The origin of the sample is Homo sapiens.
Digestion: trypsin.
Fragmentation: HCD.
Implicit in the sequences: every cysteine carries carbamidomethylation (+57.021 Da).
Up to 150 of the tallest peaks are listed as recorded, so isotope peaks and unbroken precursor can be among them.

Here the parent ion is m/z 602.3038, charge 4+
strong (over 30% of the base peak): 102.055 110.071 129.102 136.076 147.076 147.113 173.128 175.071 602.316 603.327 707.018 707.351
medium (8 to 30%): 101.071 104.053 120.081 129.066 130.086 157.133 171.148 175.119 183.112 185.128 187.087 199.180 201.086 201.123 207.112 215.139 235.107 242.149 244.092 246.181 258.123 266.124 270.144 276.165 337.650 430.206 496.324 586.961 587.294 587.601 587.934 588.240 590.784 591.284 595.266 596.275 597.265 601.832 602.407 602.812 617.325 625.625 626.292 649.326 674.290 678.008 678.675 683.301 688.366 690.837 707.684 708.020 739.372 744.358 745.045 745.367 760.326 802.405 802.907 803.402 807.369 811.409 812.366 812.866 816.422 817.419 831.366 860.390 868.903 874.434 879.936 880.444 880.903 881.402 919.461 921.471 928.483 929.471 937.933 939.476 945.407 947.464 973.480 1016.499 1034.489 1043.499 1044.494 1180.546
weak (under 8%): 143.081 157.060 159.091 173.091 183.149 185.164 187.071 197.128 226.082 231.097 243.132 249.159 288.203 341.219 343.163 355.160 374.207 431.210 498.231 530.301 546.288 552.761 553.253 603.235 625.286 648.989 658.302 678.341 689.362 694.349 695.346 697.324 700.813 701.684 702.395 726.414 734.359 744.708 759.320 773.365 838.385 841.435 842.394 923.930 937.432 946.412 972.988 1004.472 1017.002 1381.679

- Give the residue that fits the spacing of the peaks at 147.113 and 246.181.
  Spacing 99.068 -> valine (V), residue mass 99.068.

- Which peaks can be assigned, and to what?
  101.071,imm Q
102.055,imm E
110.071,imm H
129.102,y1-18
130.086,y1-17
147.076,a2
147.113,y1
157.060,b2-18
175.071,b2
246.181,y2
270.144,b3-18
496.324,y4
586.961,y15^3
587.294,y15^3 iso1
590.784,y10^2
591.284,y10^2 iso1
648.989,y17^3
678.008,y18^3
678.341,y18^3 iso1
683.301,b19^3
690.837,y12^2
707.018,y19^3
707.351,y19^3 iso1
707.684,y19^3 iso2
708.020,y19^3 iso3
726.414,y6
744.708,y20^3
745.045,y20^3 iso1
802.405,y14-18^2
802.907,y14-17^2
803.402,y14-17^2 iso1
811.409,y14^2
841.435,y7
879.936,y15^2
880.444,y15^2 iso1
928.483,y8
929.471,y16^2
972.988,y17^2
1016.499,y18^2
1017.002,y18^2 iso1
1043.499,y9
1044.494,y9 iso1
1180.546,y10

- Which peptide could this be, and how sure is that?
  1) SSISSSVHQISLHN(deam)SDTEHIVK 99%

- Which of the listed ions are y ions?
  y1, y2, y4, y6, y7, y8, y9, y10, y12, y14, y15, y16, y17, y18, y19 and y20.

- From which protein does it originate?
  Fibrous sheath-interacting protein 2 (FSIP2, Q5CZC0), residues 1191 to 1212.